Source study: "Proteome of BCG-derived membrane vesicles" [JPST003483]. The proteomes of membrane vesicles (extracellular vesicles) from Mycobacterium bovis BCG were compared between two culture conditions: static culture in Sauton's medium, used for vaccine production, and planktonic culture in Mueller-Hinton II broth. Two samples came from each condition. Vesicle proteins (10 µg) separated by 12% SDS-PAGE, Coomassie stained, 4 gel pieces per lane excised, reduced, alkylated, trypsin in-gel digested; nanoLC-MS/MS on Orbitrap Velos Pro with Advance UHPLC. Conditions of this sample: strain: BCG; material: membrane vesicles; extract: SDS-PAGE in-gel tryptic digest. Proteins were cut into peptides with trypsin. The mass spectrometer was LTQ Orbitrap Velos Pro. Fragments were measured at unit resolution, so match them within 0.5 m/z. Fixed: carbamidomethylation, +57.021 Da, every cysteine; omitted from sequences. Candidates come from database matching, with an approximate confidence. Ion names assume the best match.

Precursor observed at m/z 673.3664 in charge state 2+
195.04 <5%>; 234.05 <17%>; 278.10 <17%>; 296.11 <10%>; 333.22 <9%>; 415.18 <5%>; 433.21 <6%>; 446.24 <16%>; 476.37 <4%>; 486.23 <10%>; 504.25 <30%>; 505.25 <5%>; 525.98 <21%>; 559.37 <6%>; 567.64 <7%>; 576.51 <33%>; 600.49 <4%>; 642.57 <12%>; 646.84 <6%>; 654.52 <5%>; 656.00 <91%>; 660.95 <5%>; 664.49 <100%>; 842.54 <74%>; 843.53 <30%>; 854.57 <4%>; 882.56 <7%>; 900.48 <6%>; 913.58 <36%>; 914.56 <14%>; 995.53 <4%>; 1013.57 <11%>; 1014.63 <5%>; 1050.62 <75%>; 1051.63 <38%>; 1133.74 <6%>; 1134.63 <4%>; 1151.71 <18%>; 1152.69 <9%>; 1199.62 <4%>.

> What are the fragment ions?
b2 = 195.04, b3-H2O = 278.10, b3 = 296.11, y3 = 333.22, b4-H2O = 415.18, b4 = 433.21, y4 = 446.24, a5 = 476.37, b5-H2O = 486.23, b5 = 504.25, b5 isotope = 505.25, y10++ = 525.98, y5 = 559.37, y11++ = 576.51, b12++ = 600.49, parent-H2O++ = 664.49, y8 = 842.54, y8 isotope = 843.53, b9-H2O = 882.56, b9 = 900.48, y9 = 913.58, y9 isotope = 914.56, b10-H2O = 995.53, b10 = 1013.57, b10 isotope = 1014.63, y10 = 1050.62, y10 isotope = 1051.63, y11-H2O = 1133.74, y11 = 1151.71, y11 isotope = 1152.69, b12 = 1199.62

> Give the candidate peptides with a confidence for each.
GHTHAPSVLIGEK, 99%

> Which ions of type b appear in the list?
b2, b3, b4, b5, b9, b10 and b12.

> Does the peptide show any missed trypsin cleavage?
There are none.

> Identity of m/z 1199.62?
What appears at m/z 1199.62 is b12, namely the first 12 residues (GHTHAPSVLIGE), charge 1+.